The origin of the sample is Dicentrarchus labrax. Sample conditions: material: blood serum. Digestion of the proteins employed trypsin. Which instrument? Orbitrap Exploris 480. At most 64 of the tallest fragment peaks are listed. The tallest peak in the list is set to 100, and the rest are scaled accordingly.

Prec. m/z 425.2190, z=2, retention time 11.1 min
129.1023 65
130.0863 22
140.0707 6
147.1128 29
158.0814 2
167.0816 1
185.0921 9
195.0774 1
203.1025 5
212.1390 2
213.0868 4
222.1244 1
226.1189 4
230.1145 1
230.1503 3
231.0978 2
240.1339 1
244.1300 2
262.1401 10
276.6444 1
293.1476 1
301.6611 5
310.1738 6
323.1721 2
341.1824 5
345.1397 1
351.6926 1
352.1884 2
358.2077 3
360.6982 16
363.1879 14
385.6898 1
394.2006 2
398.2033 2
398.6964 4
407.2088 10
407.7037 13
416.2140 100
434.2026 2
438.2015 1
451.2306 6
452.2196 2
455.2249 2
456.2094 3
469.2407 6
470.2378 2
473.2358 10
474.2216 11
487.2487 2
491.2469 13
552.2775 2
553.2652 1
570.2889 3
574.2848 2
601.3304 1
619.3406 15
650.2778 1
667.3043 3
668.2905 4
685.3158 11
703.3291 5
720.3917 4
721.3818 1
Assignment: ETKQTDK
Probability correct: 0.99
Could also be: none close
Molecular formula: C34H60N10O15; Theoretical neutral mass: 848.4240 Da; Precursor mass error: -0.6 ppm; Matched intensity: 80%; Bonds covered: 6 of 6; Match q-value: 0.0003
Fragment assignments:
129.1023 65 y1-H2O
130.0863 22 y1-NH3
140.0707 6 ?
147.1128 29 y1
158.0814 2 ?
167.0816 1 ?
185.0921 9 ?
195.0774 1 ?
203.1025 5 a2
212.1390 2 int(TK-H2O)
213.0868 4 b2-H2O
222.1244 1 ?
226.1189 4 ?
230.1145 1 int(QT)
230.1503 3 int(TK)
231.0978 2 b2
240.1339 1 ?
244.1300 2 b4++
262.1401 10 y2
276.6444 1 ?
293.1476 1 ?
301.6611 5 y5-NH3++
310.1738 6 y5++
323.1721 2 ?
341.1824 5 b3-H2O
345.1397 1 int(QTD)
351.6926 1 y6-H2O++
352.1884 2 y6-NH3++
358.2077 3 int(TKQ)
360.6982 16 y6++
363.1879 14 y3
385.6898 1 ?
394.2006 2 ?
398.2033 2 ?
398.6964 4 ?
407.2088 10 ?
407.7037 13 ?
416.2140 100 precursor-H2O++
434.2026 2 ?
438.2015 1 ?
451.2306 6 ?
452.2196 2 ?
455.2249 2 ?
456.2094 3 ?
469.2407 6 b4-H2O
470.2378 2 ?
473.2358 10 y4-H2O
474.2216 11 y4-NH3
487.2487 2 b4
491.2469 13 y4
552.2775 2 ?
553.2652 1 ?
570.2889 3 b5-H2O
574.2848 2 ?
601.3304 1 y5-H2O
619.3406 15 y5
650.2778 1 ?
667.3043 3 ?
668.2905 4 ?
685.3158 11 b6-H2O
703.3291 5 b6
720.3917 4 y6
721.3818 1 ?